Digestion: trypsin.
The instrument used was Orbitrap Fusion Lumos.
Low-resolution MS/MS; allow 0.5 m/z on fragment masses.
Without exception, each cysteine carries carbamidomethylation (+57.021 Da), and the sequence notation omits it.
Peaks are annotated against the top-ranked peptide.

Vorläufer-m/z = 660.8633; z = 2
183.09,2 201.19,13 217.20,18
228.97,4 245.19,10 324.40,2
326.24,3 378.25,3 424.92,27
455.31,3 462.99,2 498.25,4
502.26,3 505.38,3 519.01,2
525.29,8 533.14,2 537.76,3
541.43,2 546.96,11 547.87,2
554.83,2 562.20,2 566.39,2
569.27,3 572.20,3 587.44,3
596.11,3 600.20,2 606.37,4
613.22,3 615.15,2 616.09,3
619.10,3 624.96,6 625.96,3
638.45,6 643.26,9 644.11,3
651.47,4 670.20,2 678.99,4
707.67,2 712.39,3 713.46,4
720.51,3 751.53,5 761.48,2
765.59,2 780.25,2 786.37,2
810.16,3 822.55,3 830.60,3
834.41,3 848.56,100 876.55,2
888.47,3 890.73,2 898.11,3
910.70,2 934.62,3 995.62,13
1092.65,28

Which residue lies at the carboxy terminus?
Lysine, K.

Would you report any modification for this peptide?
Modifications to report: none.

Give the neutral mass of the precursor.
1319.712 Da, obtained as 2 × (m/z − 1.00728).

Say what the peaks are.
y4 378.25
y5 +F 525.29
y6 +I 638.45
y7 +L 751.53
y8 +P 848.56
y8^2+ 424.92
y9 +F 995.62
y10 +P 1092.65
y10^2+ 546.96
b3 +DLP 326.24
y2-NH3 217.20
y8-H2O 830.60
b4-H2O 455.31
a2 201.19

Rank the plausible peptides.
DLPFPLIFSGSK (confident)

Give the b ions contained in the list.
b3.